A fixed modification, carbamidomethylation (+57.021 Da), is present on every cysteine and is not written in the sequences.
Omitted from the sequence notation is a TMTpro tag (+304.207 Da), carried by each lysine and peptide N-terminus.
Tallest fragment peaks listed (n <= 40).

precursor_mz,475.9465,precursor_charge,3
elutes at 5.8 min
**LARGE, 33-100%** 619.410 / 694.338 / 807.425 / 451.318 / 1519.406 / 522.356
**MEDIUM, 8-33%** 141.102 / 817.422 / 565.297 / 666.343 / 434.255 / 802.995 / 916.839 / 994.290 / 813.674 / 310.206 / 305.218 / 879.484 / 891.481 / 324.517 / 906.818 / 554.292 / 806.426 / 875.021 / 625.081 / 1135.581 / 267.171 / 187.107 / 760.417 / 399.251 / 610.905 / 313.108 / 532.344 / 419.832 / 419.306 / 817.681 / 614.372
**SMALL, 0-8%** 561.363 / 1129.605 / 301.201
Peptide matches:
* EMELPAK (prob. 0.99)
Modified residues: only the fixed ones
Elemental formula: C51[13C]14H110N10[15N]4O18S
Monoisotopic mass: 1424.8194 Da
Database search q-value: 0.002
From protein: Plectin (PLEC, Q15149)
Precursor neutral mass: 1424.818 Da
Stretches of unproven order: none
Peak identities: 310.206 y3²⁺; 434.255 b1; 451.318 y1; 522.356 y2; 565.297 b2; 619.410 y3; 666.343 a3; 694.338 b3; 807.425 b4

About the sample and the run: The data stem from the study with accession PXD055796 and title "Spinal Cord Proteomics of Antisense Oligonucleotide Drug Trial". The material is from Homo sapiens. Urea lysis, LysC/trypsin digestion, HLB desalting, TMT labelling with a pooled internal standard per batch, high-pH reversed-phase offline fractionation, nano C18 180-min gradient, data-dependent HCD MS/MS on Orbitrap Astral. Experimental condition: run type: fraction series; material: spinal cord tissue; extract: high-pH reversed-phase peptide fraction; fraction: 87. The enzyme used for digestion was trypsin. Data were collected with HCD fragmentation on Orbitrap Astral.